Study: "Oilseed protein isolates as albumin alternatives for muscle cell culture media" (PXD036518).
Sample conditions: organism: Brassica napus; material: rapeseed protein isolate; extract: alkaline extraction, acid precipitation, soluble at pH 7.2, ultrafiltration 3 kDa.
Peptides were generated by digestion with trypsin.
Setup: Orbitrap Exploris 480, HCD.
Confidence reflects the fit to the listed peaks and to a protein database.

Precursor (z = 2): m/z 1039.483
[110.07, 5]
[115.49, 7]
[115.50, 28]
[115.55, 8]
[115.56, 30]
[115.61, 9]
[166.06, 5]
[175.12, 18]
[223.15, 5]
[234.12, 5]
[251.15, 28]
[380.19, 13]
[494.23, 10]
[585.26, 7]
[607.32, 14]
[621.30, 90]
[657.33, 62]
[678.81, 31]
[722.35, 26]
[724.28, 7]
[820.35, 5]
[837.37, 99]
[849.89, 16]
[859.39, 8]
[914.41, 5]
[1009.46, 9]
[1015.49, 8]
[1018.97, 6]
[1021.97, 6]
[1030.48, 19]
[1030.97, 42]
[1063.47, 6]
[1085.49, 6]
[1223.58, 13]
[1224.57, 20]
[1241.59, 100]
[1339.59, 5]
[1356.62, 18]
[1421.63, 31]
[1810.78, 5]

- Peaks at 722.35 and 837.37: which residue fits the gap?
  Difference 115.02, in line with aspartate (D) (residue mass 115.03).

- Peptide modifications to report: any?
  Modifications to report: none.

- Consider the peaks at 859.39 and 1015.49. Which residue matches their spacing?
  For a gap of 156.10, the match is arginine (R), with residue mass 156.10.

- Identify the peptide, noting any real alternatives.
  LHENIDDPERSDFFSTR
ID confidence: good, 90%
Could also be: IHENIDDPERSDFFSTR [speculative, 10%]

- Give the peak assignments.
  * 1241.59 = y10
* 837.37 = b7
* 621.30 = y10^2+
* 657.33 = y5
* 1030.97 = precursor-NH3^2+
* 678.81 = y11^2+
* 1421.63 = b12
* 251.15 = b2
* 722.35 = b6
* 1224.57 = y10-NH3
* 1030.48 = precursor-H2O^2+
* 175.12 = y1
* 1356.62 = y11
* 849.89 = y14^2+
* 607.32 = b5
* 380.19 = b3
* 1223.58 = y10-H2O
* 494.23 = b4
* 1015.49 = y8
* 859.39 = y7
* 585.26 = internal PERSD
* 1063.47 = b9
* 223.15 = a2
* 1339.59 = y11-NH3
* 1810.78 = y15-NH3
* 110.07 = immonium H
* 820.35 = b7-NH3
* 914.41 = y15^2+

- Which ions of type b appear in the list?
  b2, b3, b4, b5, b6, b7, b9 and b12.

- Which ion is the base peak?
  m/z 1241.59 is y10: the last 10 residues (PERSDFFSTR), charge 1+.